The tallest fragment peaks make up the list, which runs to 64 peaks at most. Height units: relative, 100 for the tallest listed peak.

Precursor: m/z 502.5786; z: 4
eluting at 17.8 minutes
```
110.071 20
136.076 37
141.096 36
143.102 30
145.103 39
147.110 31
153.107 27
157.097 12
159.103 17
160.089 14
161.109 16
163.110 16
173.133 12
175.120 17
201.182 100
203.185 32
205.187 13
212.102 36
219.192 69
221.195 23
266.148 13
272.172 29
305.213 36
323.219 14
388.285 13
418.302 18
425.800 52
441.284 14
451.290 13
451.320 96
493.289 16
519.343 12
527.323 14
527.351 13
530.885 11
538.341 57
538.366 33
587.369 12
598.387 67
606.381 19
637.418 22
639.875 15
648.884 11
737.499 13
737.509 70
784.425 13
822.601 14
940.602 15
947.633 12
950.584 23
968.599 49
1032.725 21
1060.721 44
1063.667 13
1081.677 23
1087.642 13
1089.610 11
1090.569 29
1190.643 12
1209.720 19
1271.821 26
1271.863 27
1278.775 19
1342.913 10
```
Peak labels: 451.320 (y1), 538.341 (y2), 637.418 (y3), 737.509 (b1), 425.800 (b2²⁺), 947.633 (b3), 1060.721 (b4), 1271.821 (b6), 822.601 (a2), 305.213 (whole tag)
Assignment: [iTRAQ8plex]-K[iTRAQ8plex]LPLPNVVSK[iTRAQ8plex] - very likely
PTMs: an iTRAQ 8-plex tag on the N-terminus, an iTRAQ 8-plex tag on K1 and an iTRAQ 8-plex tag on K10
Calculated mass: 2006.3020 Da
Precursor error: -8.3 ppm
Intensity explained: 26%
Bond coverage: 8 of 9
Order not shown by the fragments: P5-N6

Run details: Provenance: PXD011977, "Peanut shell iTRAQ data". Species sampled: Arachis hypogaea. Recorded for this sample: run type: fraction series; material: shell; extract: high-pH reversed-phase peptide fraction; itraq channels: mixed treatment conditions. Proteins were digested with trypsin. Instrument: TripleTOF 5600.